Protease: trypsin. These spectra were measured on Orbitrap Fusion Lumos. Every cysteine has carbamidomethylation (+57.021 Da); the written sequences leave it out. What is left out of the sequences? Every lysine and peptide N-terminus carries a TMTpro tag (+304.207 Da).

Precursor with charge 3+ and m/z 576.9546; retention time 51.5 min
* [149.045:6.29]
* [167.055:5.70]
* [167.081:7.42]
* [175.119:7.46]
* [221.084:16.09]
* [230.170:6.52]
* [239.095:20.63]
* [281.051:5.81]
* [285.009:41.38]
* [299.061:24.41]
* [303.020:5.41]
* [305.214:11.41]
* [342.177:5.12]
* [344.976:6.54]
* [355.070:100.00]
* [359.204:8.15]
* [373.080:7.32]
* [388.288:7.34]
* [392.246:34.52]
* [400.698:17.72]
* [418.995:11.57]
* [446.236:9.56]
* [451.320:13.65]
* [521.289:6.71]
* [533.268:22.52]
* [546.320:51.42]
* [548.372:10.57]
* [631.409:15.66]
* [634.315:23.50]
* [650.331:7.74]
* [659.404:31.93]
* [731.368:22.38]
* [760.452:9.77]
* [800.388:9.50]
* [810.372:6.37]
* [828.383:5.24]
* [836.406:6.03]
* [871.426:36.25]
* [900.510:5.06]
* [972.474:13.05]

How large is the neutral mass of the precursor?
1727.842 Da, where the mass equals 3 times (m/z − 1.00728).

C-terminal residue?
Arginine, i.e. R.

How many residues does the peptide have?
It has 14 residues.

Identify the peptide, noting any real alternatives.
SPGLTAS(ph)PTSSPSR - very strong

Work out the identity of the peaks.
y1 (175.119), whole tag (305.214), y3-NH3 (342.177), y3 (359.204), b1 (392.246), y8-H3PO4^2 (400.698), y4 (446.236), y5 (533.268), b3 (546.320), a4 (631.409), y6 (634.315), b4 (659.404), y7 (731.368), b5 (760.452), y8-H3PO4 (800.388), y9-H3PO4 (871.426), b7-H3PO4 (900.510), y10-H3PO4 (972.474)

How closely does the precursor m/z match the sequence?
Against the calculated m/z of 576.9545, the error is +0.2 ppm.